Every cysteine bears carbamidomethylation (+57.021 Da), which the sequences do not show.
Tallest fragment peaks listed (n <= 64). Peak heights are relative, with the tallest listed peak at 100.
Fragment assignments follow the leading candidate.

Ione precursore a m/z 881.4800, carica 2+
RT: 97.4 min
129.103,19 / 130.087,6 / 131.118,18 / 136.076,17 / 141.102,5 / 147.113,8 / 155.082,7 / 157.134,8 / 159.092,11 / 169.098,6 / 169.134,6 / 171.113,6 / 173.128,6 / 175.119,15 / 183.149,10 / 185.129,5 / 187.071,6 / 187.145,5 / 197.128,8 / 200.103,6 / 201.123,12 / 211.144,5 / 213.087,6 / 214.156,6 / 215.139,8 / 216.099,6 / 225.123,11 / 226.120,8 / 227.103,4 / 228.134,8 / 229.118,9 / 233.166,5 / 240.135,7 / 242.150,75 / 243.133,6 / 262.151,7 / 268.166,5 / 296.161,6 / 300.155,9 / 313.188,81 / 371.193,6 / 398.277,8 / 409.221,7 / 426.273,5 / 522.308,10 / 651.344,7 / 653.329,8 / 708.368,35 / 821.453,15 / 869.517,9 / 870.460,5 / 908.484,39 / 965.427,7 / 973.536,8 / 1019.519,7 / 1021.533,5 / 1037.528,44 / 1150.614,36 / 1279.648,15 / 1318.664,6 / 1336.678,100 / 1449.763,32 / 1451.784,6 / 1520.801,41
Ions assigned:
175.119: y1
262.151: y2
409.221: y3
522.308: y4
651.344: y5
708.368: y6
821.453: y7
908.484: y8
1037.528: y9
1150.614: y10
1279.648: y11
1336.678: y12
1449.763: y13
1520.801: y14
242.150: b2
313.188: b3
426.273: b4
1019.519: y9-H2O
1318.664: y12-H2O
225.123: b2-NH3
296.161: b3-NH3
214.156: a2
398.277: a4
157.134: int. AI-CO
171.113: int. IG
173.128: int. SI-CO
185.129: int. AI
187.071: int. GE
200.103: int. QA
201.123: int. SI
215.139: int. EL-CO
243.133: int. EL
300.155: int. IGE
371.193: int. AIGE
Proposed peptide: LQAIGELESIGELFSR (prob. 0.99)
Chemical formula: C78H128N20O26
Matched intensity: 74%
Bond coverage: 14 of 15
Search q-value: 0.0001
Order taken from the database: L1-Q2

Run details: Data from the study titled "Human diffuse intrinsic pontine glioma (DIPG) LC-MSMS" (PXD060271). The sample was taken from Homo sapiens. The study examines how H3.3K27M oncohistones drive CREB5/ID1 expression to sustain stem-like states in diffuse intrinsic pontine glioma (DIPG) cells, and how CREB5 works with the chromatin remodeler BRG1. This dataset is an anti-Flag immunoprecipitation mass spectrometry experiment in DIPG cells, comparing a Flag-tagged bait with an empty vector control. Conditions of this sample: material: cells; extract: anti-Flag immunoprecipitation. Digestion: trypsin. Which instrument and fragmentation? Q Exactive HF and HCD.